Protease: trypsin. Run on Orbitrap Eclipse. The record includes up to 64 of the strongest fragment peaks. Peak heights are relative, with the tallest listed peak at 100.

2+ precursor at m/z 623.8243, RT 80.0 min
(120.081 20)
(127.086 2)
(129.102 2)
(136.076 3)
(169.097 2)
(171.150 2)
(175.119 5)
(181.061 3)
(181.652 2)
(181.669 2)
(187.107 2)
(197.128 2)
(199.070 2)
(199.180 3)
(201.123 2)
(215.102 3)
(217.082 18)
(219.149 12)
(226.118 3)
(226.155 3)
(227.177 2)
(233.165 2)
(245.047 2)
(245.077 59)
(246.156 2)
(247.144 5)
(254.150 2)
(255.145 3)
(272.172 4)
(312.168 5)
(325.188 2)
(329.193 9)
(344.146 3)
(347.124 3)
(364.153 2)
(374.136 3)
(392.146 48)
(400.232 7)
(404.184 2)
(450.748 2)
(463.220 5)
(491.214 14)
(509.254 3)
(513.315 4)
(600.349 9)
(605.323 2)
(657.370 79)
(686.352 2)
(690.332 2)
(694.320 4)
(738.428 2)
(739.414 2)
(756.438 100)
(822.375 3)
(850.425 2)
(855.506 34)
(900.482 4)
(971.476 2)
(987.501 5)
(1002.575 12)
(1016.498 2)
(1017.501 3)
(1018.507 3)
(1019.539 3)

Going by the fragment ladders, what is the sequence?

Taking the precursor at m/z 623.8243 with its charge of 2+, we get a neutral mass of 1245.634 Da.

For the y series, read from the C-terminus and start from water plus a proton (19.018):
y1 175.119: +156.101 = R
y2 272.172: +97.053 = P
y3 329.193: +57.021 = G
y4 400.232: +71.039 = A
y5 513.315: +113.083 = L/I
y6 600.349: +87.034 = S
y7 657.370: +57.021 = G
y8 756.438: +99.068 = V
y9 855.506: +99.068 = V
y10 1002.575: +147.069 = F
Gap from the last y ion to MH+: 244.07 = tentatively D + E, order unknown

b series, reading in from the N-terminus, initial value a proton (1.007):
b2 245.077: +244.070 = tentatively D + E, or M(+15.99) + P, order unknown
b3 392.146: +147.069 = F
b4 491.214: +99.068 = V

From these steps alone: [244.070 Da]FVVGSLAGPR. Mass does not tell L from I, so L stands for either.

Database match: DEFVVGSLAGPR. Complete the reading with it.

244.070 = DE (calculated 244.070)
Calculated mass 1245.635 Da; observed 1245.634 Da.

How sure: 0.99
Annotated peaks: {"175.119": "y1", "272.172": "y2", "329.193": "y3", "400.232": "y4", "513.315": "y5", "600.349": "y6", "657.370": "y7", "756.438": "y8", "855.506": "y9", "1002.575": "y10", "245.077": "b2", "392.146": "b3", "491.214": "b4", "255.145": "y2-NH3", "312.168": "y3-NH3", "738.428": "y8-H2O", "739.414": "y8-NH3", "374.136": "b3-H2O", "217.082": "a2", "364.153": "a3", "463.220": "a4", "201.123": "internal SL", "219.149": "internal FV-CO", "226.118": "internal AGP", "247.144": "internal FV", "120.081": "imm(F)"}